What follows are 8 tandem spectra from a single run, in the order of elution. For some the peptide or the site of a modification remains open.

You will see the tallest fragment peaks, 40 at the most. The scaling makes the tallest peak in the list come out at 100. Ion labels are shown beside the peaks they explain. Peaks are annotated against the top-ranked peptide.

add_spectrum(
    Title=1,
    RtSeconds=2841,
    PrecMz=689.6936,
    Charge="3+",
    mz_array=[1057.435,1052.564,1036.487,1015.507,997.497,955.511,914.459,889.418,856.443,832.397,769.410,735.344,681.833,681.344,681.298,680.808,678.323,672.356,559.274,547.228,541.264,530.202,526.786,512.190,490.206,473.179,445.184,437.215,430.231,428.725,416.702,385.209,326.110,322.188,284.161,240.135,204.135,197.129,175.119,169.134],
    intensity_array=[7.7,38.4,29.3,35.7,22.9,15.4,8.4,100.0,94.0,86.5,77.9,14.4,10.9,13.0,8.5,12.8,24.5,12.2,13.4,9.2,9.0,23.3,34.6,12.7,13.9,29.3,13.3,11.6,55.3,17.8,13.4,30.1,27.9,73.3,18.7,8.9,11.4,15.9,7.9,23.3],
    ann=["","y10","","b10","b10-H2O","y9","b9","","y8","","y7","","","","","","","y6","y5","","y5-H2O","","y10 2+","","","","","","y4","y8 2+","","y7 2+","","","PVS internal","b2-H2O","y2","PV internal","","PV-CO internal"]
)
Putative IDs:
* EKLSQVN(deam)GGTPVSPIEPEGK 0.80
* another sequence or form 0.20

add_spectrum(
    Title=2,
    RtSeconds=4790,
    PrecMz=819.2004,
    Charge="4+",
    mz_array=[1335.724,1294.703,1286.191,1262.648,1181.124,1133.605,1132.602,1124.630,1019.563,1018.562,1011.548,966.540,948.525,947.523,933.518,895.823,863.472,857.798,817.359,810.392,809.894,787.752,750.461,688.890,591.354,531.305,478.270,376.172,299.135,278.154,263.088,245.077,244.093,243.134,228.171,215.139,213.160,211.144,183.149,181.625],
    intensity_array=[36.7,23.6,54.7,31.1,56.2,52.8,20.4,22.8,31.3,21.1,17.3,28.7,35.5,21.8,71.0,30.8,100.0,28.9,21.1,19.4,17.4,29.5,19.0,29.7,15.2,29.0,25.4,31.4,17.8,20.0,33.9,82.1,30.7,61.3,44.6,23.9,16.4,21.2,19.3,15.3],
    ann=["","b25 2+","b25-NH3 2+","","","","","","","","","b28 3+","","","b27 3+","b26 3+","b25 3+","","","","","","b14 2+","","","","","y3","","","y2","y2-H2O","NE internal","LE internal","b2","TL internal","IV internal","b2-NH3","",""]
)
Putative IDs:
* VKPTLMAVRPPVPLPAPSHPASTNEPIVLED picked at isotope +1 0.60
* another sequence or form 0.40

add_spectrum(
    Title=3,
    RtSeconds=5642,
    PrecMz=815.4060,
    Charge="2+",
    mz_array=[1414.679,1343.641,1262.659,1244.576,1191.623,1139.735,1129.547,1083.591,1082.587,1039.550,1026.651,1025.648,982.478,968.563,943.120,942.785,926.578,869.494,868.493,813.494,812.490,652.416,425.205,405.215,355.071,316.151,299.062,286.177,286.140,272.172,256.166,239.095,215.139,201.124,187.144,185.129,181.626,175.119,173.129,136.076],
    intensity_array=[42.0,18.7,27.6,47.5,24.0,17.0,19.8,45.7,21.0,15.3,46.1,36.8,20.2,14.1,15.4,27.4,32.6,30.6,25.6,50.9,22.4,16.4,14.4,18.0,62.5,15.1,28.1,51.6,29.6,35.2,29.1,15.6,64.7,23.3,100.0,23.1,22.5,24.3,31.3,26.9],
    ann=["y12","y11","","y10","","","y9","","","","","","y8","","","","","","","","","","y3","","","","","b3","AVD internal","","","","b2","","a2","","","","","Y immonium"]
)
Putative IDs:
* TIAVDFTLDDIYDK picked at isotope +1 0.85
* another sequence or form 0.15
Modifications: none
Formula: C74H113N15O26
Explained intensity: 35%
Bond coverage: 6 of 13
From protein: Very-long-chain 3-oxoacyl-CoA reductase (Hsd17b12, G3HWX8)

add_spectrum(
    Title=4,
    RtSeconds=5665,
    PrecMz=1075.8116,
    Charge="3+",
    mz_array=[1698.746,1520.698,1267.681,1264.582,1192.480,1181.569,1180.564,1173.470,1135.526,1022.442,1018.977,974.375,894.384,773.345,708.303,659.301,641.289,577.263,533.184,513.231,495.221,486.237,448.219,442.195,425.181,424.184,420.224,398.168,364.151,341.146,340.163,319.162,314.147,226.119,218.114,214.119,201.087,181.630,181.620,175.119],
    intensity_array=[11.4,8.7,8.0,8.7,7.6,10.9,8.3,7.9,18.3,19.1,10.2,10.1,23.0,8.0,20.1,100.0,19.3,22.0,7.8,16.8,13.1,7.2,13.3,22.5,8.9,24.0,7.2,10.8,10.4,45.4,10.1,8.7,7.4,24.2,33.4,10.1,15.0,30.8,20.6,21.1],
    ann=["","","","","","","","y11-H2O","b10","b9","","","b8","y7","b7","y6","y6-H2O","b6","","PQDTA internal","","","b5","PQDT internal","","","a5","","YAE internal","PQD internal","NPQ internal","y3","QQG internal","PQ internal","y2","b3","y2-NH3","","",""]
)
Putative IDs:
* GGVYAEMWQLQQQGQETVSEDSNPQDTAQ picked at isotope +1 0.85
* another sequence or form 0.15
Modifications: none
Formula: C134H202N38O53S
Explained intensity: 67%
Bond coverage: 11 of 28

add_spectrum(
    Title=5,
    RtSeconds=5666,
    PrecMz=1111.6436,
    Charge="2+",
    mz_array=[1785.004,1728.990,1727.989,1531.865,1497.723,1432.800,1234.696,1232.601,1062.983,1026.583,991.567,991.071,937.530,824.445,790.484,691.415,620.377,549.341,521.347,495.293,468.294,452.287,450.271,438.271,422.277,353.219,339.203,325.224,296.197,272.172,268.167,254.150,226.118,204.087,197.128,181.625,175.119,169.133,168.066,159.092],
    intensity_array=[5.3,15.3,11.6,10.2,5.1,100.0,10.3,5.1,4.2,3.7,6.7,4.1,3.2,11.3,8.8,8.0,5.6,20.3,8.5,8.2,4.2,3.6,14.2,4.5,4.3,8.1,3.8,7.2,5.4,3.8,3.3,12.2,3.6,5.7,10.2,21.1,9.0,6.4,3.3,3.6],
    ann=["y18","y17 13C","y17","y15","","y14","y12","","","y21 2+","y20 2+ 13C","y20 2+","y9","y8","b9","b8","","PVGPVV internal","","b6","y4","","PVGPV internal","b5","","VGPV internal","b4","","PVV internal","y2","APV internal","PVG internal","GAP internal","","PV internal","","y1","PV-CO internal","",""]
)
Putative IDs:
* VAAPVGPVVPTPTVLPMGAPVPR 0.99
Modifications: none
Formula: C103H172N26O26S
Precursor error: +3.1 ppm
Explained intensity: 80%
Bond coverage: 13 of 22

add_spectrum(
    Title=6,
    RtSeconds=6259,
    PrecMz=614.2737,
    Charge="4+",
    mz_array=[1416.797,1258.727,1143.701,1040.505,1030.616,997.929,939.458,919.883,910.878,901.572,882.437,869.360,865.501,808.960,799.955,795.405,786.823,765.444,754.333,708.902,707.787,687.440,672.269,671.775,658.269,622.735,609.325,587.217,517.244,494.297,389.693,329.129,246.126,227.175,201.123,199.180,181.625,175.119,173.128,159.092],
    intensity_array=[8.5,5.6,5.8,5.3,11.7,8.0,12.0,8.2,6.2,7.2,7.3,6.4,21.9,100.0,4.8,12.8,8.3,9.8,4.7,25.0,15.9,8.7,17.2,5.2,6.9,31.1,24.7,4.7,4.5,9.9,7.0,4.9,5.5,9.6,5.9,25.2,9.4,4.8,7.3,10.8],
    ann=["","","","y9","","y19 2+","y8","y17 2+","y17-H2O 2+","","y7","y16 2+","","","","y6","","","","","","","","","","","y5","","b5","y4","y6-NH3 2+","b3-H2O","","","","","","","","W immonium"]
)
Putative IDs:
* VSC(cam)LGVTDDGMAVATGSWDSFLK, carrying a calcium ion in place of two protons (+37.947 Da) at an undetermined site 0.40
* another sequence or form 0.60

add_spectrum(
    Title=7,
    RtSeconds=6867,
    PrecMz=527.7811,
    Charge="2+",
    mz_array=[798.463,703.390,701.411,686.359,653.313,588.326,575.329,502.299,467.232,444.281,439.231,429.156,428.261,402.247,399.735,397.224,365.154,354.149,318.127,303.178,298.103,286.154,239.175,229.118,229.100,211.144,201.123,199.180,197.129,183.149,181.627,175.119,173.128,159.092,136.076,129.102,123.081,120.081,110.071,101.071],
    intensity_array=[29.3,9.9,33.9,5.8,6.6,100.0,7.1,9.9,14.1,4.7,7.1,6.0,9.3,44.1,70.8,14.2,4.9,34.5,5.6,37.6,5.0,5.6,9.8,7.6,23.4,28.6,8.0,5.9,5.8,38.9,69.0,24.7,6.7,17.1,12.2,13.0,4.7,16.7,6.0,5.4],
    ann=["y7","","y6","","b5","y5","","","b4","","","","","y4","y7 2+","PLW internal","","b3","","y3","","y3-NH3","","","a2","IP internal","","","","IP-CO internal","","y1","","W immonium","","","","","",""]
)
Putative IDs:
* C(pyrocam)IPLWVGAR 0.75
* another sequence or form 0.25

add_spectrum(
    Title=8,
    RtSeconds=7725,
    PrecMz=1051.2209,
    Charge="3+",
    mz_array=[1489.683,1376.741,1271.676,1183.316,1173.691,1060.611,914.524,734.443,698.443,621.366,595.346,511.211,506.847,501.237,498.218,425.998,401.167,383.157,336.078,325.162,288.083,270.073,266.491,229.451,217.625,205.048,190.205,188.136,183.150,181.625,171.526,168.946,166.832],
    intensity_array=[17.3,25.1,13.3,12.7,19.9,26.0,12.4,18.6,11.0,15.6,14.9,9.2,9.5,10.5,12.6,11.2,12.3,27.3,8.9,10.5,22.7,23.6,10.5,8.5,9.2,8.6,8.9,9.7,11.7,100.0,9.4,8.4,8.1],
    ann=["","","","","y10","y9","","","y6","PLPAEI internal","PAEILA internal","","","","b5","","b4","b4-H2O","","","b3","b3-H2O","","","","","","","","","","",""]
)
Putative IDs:
* (fo)-DGSIPLPAEILAGGC(cam)AGGSQVIFTNPLEIVK 0.30
* DGS(fo)IPLPAEILAGGC(cam)AGGSQVIFTNPLEIVK 0.10
* another sequence or form 0.60

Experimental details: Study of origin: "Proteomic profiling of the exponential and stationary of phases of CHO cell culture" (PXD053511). Taxon: Cricetulus griseus. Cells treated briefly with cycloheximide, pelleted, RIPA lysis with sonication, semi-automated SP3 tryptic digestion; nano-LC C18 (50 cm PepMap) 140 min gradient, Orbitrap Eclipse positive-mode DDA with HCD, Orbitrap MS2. Sample conditions: strain: CHO-K1GS (non-antibody producing); material: cell pellet; medium: CD FortiCHO with 4 mM L-glutamine; treatment: cycloheximide before harvest; dose: 100 µg/ml for 5 min; time: 96 h (exponential phase). Protease for the digest: trypsin. Precursors were fragmented using HCD; instrument: Orbitrap Eclipse.